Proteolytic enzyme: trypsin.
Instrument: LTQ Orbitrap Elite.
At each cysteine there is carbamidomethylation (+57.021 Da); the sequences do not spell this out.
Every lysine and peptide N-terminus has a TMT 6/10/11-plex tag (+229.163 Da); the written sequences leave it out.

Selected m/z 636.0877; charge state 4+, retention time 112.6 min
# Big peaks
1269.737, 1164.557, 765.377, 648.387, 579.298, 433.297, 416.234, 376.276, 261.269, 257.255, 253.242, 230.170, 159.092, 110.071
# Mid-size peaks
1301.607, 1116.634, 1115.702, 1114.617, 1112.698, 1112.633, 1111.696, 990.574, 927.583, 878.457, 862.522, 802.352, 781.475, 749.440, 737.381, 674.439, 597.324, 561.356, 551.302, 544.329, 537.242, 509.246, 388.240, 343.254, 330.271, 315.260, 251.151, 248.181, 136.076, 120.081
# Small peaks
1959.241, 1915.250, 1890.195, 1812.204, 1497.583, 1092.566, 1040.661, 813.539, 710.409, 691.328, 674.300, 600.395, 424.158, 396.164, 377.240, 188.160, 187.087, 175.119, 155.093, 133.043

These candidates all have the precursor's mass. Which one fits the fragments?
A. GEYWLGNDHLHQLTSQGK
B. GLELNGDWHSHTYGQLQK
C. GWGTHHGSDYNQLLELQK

(A)
In terms of matched b and y ions, the counts are 13 for A, 1 for B and 2 for C.

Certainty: 0.99
Matched peaks: 110.07 = imm H, 136.08 = imm Y, 159.09 = imm W, 230.17 = tag ion, 251.15 = int. HL, 376.28 = y1+, 388.24 = a2+, 416.23 = b2+, 424.16 = int. GNDH, 433.30 = y2+, 544.33 = y3-NH3+, 551.30 = a3+, 561.36 = y3+, 579.30 = b3+, 648.39 = y4+, 737.38 = a4+, 749.44 = y5+, 765.38 = b4+, 862.52 = y6+, 878.46 = b5+, 990.57 = y7+, 1164.56 = b8+, 1301.61 = b9+